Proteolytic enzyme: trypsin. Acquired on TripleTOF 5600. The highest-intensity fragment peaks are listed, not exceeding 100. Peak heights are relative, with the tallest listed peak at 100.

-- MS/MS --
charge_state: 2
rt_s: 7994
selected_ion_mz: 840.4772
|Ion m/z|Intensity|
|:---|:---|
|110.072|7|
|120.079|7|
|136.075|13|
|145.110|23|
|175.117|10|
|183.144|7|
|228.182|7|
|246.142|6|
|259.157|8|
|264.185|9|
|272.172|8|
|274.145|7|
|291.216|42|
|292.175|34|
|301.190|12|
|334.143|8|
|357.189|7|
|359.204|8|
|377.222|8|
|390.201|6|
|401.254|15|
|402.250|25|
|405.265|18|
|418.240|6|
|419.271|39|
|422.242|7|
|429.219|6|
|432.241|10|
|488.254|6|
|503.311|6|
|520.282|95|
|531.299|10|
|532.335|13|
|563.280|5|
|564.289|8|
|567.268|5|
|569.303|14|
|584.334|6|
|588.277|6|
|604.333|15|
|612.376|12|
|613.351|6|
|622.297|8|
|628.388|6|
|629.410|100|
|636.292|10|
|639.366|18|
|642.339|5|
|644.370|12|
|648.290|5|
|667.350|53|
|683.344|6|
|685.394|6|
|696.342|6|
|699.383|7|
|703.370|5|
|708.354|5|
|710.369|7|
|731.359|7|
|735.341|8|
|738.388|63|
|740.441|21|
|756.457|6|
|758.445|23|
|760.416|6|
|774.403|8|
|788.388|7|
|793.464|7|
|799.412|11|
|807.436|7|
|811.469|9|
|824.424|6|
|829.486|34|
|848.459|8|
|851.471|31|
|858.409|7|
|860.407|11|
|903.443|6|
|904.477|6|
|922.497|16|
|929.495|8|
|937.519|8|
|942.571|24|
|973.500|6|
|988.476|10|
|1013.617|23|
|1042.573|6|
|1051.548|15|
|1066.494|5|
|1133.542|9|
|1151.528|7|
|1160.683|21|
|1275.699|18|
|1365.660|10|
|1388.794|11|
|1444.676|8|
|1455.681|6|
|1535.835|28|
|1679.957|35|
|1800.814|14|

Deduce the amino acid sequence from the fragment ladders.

At charge 2+, a precursor m/z of 840.4772 gives a neutral mass of 1678.940 Da.

y ions: C-terminus first, starting mass water plus a proton (19.018):
y1 291.216: +272.198 = K(+144.10)
y2 419.271: +128.055 = Q
y4 629.410: +210.139 = possibly L/I + P
y5 758.445: +129.035 = E
y6 829.486: +71.041 = A
y7 942.571: +113.085 = L/I
y8 1013.617: +71.046 = A
y9 1160.683: +147.066 = F
y10 1275.699: +115.016 = D
y11 1388.794: +113.095 = L/I
What is left from the last y ion to MH+: 291.15 = F with the terminal +144.10

In the b series, reading runs from the N-terminus and begins at a proton (1.007):
b1 292.175: +291.168 = F with the terminal +144.10
b2 405.265: +113.090 = L/I
b3 520.282: +115.017 = D
b4 667.350: +147.068 = F
b5 738.388: +71.038 = A
b6 851.471: +113.083 = L/I
b7 922.497: +71.026 = A
b8 1051.548: +129.051 = E

Sequence with mass gaps: (itraq4)-FLDFALAE[210.139]QK(itraq4). Any L could be I.

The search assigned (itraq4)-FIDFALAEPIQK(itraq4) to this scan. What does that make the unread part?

210.139 Da is PI, whose residues add up to 210.137.
Its calculated mass is 1678.954 Da, and the precursor gives 1678.940.

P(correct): 99%
Peak assignments: 120.079 is immonium F; 145.110 is cleaved tag; 264.185 is a1; 291.216 is y1; 292.175 is b1; 402.250 is y2-NH3; 405.265 is b2; 419.271 is y2; 520.282 is b3; 612.376 is y4-NH3; 629.410 is y4; 667.350 is b4; 738.388 is b5; 740.441 is y5-H2O; 758.445 is y5; 811.469 is y6-H2O; 829.486 is y6; 851.471 is b6; 922.497 is b7; 942.571 is y7; 1013.617 is y8; 1051.548 is b8; 1160.683 is y9; 1275.699 is y10; 1388.794 is y11; 1679.957 is precursor